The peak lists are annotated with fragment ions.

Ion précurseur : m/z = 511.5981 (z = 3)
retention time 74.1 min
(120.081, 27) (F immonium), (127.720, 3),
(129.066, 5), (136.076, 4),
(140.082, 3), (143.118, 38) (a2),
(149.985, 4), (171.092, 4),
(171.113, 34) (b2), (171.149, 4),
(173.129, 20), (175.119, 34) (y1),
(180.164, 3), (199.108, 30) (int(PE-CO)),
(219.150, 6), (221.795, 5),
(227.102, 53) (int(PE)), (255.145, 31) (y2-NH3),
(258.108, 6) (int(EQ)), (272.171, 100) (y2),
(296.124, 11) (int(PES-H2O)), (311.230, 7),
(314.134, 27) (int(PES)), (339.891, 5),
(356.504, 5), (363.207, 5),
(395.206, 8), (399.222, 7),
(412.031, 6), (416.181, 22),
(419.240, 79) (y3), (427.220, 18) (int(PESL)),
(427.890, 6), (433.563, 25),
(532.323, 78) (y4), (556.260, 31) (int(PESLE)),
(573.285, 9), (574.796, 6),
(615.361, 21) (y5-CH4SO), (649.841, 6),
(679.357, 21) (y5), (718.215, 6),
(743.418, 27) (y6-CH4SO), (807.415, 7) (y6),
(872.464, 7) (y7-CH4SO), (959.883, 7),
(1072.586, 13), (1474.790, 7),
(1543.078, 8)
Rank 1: VAPESLEQM(ox)LFPR - 99%
Elemental formula: C68H109N17O21S; Error: +1.3 ppm; Share of listed intensity explained: 76%; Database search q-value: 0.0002; Protein match: Pyruvate, phosphate dikinase (THSYN_04510, A0A2K8U4G1); Protein positions: 374-386; Protein's organism: Candidatus Thiodictyon; Observed mass: 1531.772 Da; Order not shown by the fragments: V1-A2, P3-E7

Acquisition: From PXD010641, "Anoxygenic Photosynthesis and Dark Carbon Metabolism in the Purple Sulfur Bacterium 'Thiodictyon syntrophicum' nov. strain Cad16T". Biological source: Candidatus Thiodictyon syntrophicum str. Cad16. Conditions of this sample: strain: Cad16T; genome: GCA_002813775.1; material: cells from in situ dialysis bag culture; medium: autotrophic Pfennig's medium II; setting: Lake Cadagno chemocline, in situ. The enzyme used for digestion was trypsin. Fragmentation: HCD; instrument: Q Exactive.